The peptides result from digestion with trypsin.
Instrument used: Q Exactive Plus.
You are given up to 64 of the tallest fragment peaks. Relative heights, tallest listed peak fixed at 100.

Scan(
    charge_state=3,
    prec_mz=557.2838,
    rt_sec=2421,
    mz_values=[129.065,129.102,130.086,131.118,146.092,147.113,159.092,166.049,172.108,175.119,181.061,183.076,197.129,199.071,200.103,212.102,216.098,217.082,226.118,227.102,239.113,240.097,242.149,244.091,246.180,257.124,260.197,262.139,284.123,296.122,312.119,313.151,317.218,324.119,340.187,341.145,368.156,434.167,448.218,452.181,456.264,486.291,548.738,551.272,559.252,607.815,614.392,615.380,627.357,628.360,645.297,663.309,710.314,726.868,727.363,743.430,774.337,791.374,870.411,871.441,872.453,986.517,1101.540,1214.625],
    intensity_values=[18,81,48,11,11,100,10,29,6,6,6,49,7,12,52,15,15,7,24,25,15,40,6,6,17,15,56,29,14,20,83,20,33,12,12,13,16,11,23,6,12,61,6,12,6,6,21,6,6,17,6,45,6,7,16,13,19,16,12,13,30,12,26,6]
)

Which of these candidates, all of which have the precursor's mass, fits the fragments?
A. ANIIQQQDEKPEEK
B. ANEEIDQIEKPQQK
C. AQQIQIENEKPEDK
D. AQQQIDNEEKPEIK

The answer is D, AQQQIDNEEKPEIK. Matched b and y ions per candidate: 1 for A, 1 for B, 5 for C and 11 for D.

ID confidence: 0.99
Fragment assignments:
129.102 y1-H2O
130.086 y1-NH3
147.113 y1
172.108 a2
183.076 b2-NH3
200.103 b2
260.197 y2
340.187 PEI internal
486.291 y4
551.272 y9++
607.815 y10++
614.392 y5
726.868 y12-H2O++
727.363 y12-NH3++
743.430 y6
986.517 y8
1101.540 y9
1214.625 y10